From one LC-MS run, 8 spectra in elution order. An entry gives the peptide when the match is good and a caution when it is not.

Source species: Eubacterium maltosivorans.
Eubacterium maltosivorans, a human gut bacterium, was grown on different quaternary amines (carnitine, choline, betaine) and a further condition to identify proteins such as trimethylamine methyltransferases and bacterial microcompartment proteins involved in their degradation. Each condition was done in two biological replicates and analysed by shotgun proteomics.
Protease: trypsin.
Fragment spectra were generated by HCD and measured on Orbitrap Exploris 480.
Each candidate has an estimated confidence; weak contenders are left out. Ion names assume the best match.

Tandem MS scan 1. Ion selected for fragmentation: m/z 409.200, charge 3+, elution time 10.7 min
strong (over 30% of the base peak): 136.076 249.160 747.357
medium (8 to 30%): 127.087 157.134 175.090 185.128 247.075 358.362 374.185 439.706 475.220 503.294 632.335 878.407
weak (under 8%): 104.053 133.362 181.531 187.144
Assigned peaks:
503.294,y4
632.335,y5 +E
747.357,y6 +D
374.185,y6^2+
878.407,y7 +M
439.706,y7^2+
475.220,y8^2+ +A
249.160,a2
157.134,int. LA-CO
185.128,int. LA
247.075,int. MD
104.053,imm M
136.076,imm Y
What it could be:
1. YLAMDEAERK [almost certain]
Calculated mass: 1224.5809 Da; Bonds covered: 5 of 9; Precursor neutral mass: 1224.578 Da

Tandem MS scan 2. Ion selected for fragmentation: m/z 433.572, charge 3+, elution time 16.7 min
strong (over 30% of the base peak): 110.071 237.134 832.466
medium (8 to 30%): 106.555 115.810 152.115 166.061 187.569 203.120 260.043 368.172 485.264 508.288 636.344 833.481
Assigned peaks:
508.288,y4
636.344,y5 +Q
832.466,y7 +PV
485.264,y8^2+ +H
203.120,a2
237.134,int. VH
110.071,imm H
What it could be:
1. VMVHPVQYGLR [highly likely]
Calculated mass: 1297.6965 Da; Bonds covered: 4 of 10; Precursor neutral mass: 1297.694 Da

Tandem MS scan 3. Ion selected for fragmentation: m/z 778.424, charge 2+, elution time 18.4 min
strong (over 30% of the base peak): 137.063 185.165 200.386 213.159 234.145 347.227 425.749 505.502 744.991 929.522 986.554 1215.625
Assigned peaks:
234.145,y2 +SK
347.227,y3 +I
986.554,y10
213.159,b2 +VL
185.165,a2
What it could be:
1. VLENNGGGNIQIISK [highly likely]
Calculated mass: 1554.8366 Da; Bonds covered: 4 of 14; Precursor neutral mass: 1554.833 Da

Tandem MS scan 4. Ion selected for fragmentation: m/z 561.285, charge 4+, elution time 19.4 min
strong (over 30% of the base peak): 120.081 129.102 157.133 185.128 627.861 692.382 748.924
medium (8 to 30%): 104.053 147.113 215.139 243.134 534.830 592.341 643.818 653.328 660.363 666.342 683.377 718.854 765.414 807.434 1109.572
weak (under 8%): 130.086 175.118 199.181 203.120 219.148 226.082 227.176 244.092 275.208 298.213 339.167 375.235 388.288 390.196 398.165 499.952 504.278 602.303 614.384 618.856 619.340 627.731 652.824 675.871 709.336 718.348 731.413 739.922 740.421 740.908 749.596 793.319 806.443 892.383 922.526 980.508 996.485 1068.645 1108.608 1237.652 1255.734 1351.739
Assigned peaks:
175.118,y1 +R
375.235,y3 +TV
504.278,y4 +E
660.363,y6 +VG
807.434,y7 +F
718.854,y13^2+
653.328,y17^3+
806.443,b7
602.303,b11^2+
652.824,b12^2+ +T
718.348,b13^2+ +M
643.818,b12-H2O^2+
709.336,b13-H2O^2+
129.102,a2
398.165,int. PAND
104.053,imm M
120.081,imm F
What it could be:
1. GVKKETYPANDTMFVGETVR [highly likely]
Calculated mass: 2241.1100 Da; Bonds covered: 9 of 19; Precursor neutral mass: 2241.111 Da

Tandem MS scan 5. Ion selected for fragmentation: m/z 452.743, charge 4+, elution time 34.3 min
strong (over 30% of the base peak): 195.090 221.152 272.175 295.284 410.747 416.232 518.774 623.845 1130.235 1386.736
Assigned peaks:
272.175,y2 +PR
518.774,y9^2+
623.845,y11^2+ +PL
416.232,y11^3+
What it could be:
1. LWFDPLLKEAGHEPR [about even]
Precursor neutral mass: 1806.943 Da

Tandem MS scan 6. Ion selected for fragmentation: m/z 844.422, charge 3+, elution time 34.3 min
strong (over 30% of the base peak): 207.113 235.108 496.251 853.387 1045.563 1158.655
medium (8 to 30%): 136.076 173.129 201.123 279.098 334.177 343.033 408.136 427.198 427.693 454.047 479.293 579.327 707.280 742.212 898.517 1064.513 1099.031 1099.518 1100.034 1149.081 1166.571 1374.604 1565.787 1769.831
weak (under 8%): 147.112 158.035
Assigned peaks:
147.112,y1 +K
496.251,y4 +PHD
853.387,y7 +PME
427.198,y7^2+
201.123,b2 +TV
898.517,b8
1045.563,b9 +F
1158.655,b10 +I
1565.787,b13 +YDE
173.129,a2
279.098,int. YD
408.136,int. YDE
707.280,int. PMEPHD
136.076,imm Y
What it could be:
1. TVALIREDFIYDEIPMEPHDK [highly likely]
Calculated mass: 2530.2414 Da; Bonds covered: 8 of 20; Precursor neutral mass: 2530.244 Da

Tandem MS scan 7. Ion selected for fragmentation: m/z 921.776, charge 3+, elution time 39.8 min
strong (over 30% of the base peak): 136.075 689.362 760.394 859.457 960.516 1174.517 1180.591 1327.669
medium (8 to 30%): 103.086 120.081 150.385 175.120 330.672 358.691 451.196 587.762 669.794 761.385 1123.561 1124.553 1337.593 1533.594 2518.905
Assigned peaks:
175.120,y1 +R
689.362,y6
760.394,y7 +A
859.457,y8 +V
960.516,y9 +T
1123.561,y10 +Y
1180.591,y11 +G
1327.669,y12 +F
1174.517,b12
587.762,b12^2+
1337.593,b13 +Y
120.081,imm F
136.075,imm Y
What it could be:
1. EGSDIAKSDAEAYVFGYTVANDITAR [highly likely]
Calculated mass: 2762.3035 Da; Bonds covered: 10 of 25; Precursor neutral mass: 2762.306 Da

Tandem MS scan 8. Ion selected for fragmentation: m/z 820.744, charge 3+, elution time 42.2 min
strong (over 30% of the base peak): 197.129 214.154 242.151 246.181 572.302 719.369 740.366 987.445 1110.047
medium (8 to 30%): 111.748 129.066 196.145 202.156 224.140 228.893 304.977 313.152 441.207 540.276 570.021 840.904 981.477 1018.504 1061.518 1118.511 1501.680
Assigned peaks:
246.181,y2 +VK
572.302,y5 +PND
719.369,y6 +F
981.477,y8 +FD
1118.511,y9 +H
1061.518,y19^2+
1110.047,y20^2+ +P
740.366,y20^3+
242.151,b2 +QL
224.140,b2-H2O
214.154,a2
129.066,int. GA
313.152,int. PSGA
441.207,int. PSGAQ
540.276,int. PSGAQV
What it could be:
1. QLPSGAQVSFLVDHFDFPNDVK [highly likely]
Calculated mass: 2459.2121 Da; Bonds covered: 7 of 21; Precursor neutral mass: 2459.210 Da